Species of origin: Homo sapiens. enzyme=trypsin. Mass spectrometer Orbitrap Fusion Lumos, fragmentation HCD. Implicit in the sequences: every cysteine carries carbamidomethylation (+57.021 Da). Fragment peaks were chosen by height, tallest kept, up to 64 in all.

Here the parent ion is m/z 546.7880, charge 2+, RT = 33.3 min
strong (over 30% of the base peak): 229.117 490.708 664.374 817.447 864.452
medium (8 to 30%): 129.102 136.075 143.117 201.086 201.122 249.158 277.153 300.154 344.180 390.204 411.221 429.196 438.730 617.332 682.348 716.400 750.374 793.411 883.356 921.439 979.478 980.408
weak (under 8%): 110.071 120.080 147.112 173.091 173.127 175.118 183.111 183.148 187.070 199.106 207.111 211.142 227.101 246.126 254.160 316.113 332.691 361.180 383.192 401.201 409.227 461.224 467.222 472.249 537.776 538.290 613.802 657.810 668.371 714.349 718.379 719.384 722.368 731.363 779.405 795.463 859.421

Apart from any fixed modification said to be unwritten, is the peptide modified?
No, none to report.

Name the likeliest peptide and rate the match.
LDAEPRPPPT (confidence 0.99)

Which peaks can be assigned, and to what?
y6 664.374 | y8 864.452 | b2 229.117 | b3 300.154 | y9 979.478 | y7 793.411 | y4 411.221 | internal-AE 201.086 | a2 201.122 | b6 682.348 | b4 429.196 | b7²⁺ 390.204 | b8²⁺ 438.730 | a4 401.201 | y6²⁺ 332.691 | b8-NH3 859.421 | p-H2O²⁺ 537.776 | internal-DAE 316.113 | internal-PR 254.160 | internal-EP 227.101 | internal-AE-CO 173.091 | internal-DA 187.070 | y2-H2O 199.106 | b7 779.405

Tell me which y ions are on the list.
y4, y6, y7, y8 and y9.

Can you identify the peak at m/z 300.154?
The annotation at m/z 300.154 is b3, which stands for the first 3 residues (LDA), charge 1+.

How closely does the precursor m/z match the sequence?
The computed m/z is 546.7878; the error is therefore +0.3 ppm.

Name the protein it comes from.
Phenylalanine--tRNA ligase alpha subunit (FARSA, Q9Y285), residues 495 to 504.